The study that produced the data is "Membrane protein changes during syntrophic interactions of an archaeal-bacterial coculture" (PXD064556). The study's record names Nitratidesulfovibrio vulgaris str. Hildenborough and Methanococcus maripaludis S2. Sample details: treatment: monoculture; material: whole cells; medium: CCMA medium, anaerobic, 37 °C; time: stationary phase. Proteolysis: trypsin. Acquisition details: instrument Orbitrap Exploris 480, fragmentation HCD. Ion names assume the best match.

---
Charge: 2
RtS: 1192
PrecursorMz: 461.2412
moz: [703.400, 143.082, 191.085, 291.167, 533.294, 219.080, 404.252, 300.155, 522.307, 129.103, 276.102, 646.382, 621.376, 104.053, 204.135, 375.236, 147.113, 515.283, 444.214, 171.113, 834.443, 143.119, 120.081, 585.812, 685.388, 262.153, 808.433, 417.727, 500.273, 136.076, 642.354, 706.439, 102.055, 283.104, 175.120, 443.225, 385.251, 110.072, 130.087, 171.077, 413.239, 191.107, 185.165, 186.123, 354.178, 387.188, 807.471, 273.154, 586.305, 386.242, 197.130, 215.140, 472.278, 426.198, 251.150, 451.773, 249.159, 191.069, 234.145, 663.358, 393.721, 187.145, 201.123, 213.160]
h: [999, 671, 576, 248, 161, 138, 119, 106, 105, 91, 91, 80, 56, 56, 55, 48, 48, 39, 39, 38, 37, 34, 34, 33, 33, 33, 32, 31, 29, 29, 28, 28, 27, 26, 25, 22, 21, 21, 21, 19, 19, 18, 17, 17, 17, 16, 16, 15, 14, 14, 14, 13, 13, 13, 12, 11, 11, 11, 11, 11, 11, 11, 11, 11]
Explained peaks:
y1+: 147.113
y2+: 204.135
y3+: 291.167
y4+: 404.252
y5+: 533.294
y6+: 646.382
y7+: 703.400
y8+: 834.443
y8++: 417.727
b2+: 219.080
b3+: 276.102
y1-H2O+: 129.103
y1-NH3+: 130.087
y2-H2O+: 186.123
y3-H2O+: 273.154
y4-H2O+: 386.242
y5-H2O+: 515.283
y7-H2O+: 685.388
a2+: 191.085
internal GL-CO: 143.119
internal GL: 171.113
internal IS: 201.123
internal GLE: 300.155
internal EISG: 387.188
internal GLEI: 413.239
imm. E: 102.055
imm. M: 104.053
Top hit: SMGLEISGK (99%)
Modifications: none | Chemical formula: C38H68N10O14S | Mass error: +4.5 ppm | Share of listed intensity explained: 67% | Backbone bonds with an ion: 8 of 8 | Taxon: Methanococcus maripaludis | Specificity: one end was not made by the enzyme | Residues whose order the peaks leave open: none